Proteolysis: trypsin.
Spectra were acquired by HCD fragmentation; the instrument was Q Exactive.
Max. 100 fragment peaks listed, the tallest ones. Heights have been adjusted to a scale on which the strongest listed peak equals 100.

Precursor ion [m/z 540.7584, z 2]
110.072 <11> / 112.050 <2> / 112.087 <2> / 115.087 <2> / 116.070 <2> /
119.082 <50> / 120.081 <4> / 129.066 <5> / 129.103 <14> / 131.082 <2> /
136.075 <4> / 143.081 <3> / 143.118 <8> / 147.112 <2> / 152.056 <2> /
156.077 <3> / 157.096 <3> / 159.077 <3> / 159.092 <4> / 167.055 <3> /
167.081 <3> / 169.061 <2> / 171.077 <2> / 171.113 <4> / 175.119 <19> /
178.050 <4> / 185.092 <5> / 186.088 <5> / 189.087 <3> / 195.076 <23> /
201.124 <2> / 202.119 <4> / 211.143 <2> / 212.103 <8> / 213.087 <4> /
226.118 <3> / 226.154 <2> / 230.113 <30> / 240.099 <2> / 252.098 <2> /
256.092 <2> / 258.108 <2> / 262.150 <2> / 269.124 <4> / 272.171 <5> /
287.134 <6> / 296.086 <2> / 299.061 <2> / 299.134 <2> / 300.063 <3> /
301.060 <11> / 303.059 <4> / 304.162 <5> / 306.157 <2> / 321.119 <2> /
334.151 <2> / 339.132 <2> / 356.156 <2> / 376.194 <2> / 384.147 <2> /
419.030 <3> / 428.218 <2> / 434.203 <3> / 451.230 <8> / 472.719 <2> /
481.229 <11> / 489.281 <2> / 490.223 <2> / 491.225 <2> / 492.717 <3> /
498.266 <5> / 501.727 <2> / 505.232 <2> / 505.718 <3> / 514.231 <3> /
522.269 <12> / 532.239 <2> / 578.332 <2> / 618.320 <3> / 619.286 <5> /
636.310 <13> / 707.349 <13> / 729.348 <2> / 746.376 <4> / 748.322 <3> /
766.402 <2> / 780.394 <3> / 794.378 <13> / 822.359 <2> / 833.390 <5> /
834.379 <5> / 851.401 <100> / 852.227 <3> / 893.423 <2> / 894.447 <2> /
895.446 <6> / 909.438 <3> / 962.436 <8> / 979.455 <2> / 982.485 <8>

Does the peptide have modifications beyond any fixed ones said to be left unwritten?
No, none to report.

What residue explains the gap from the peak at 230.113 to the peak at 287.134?
A gap of 57.021 fits glycine (G), residue mass 57.021.

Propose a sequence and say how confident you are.
TQGSANAFER
Chance of being right: 99%

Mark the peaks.
112.087 -> Imm-R-NH3, 120.081 -> Imm-F, 131.082 -> internal SA-CO, 159.077 -> internal SA, 175.119 -> y1, 186.088 -> internal QG, 202.119 -> a2, 212.103 -> b2-H2O, 213.087 -> b2-NH3, 230.113 -> b2, 269.124 -> b3-H2O, 287.134 -> b3, 304.162 -> y2, 356.156 -> b4-H2O, 434.203 -> y3-NH3, 451.230 -> y3, 481.229 -> y9-H2O 2+, 522.269 -> y4, 532.239 -> precursor-NH3 2+, 619.286 -> y5-NH3, 636.310 -> y5, 707.349 -> y6, 794.378 -> y7, 833.390 -> y8-H2O, 834.379 -> y8-NH3, 851.401 -> y8, 962.436 -> y9-NH3, 979.455 -> y9

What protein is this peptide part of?
Eukaryotic translation initiation factor 3 subunit C (NIP1, A0A366PA69), residues 815 to 824.

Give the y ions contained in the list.
y1, y2, y3, y4, y5, y6, y7, y8 and y9.